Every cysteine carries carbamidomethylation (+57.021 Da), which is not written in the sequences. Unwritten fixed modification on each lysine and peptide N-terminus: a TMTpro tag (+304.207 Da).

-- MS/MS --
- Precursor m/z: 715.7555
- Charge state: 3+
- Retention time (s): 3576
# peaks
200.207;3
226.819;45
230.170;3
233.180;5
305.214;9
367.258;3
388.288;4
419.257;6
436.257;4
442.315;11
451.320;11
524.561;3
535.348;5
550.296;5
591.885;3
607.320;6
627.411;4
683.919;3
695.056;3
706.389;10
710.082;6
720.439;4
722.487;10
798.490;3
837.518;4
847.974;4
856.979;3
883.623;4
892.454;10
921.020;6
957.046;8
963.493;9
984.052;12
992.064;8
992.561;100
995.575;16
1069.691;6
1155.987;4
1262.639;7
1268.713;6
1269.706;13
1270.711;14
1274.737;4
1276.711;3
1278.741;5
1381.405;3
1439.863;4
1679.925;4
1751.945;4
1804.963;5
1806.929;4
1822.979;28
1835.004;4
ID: NMGVGEAIADKK
Assignment confidence: confident
Mods: only the fixed ones
Molecular formula: C75[13C]21H164N18[15N]6O27S
Monoisotopic mass: 2144.2445 Da
Cleavages seen: 9 of 11
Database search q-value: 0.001
Order taken from the database: G5-E6, A9-D10
Marked peaks: [(442.315, "y2^2+"), (451.320, "y1"), (892.454, "b6"), (706.389, "b4"), (963.493, "b7"), (305.214, "cleaved tag"), (1262.639, "b10"), (607.320, "b3"), (1069.691, "y4"), (419.257, "b1"), (710.082, "precursor-17^3+"), (535.348, "y4^2+"), (550.296, "b2"), (1439.863, "y8"), (720.439, "y8^2+"), (627.411, "y6^2+"), (847.974, "b11^2+"), (883.623, "y2"), (798.490, "y10^2+"), (591.885, "y5^2+")]

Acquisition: Protease: trypsin. Instrument | Orbitrap Fusion Lumos.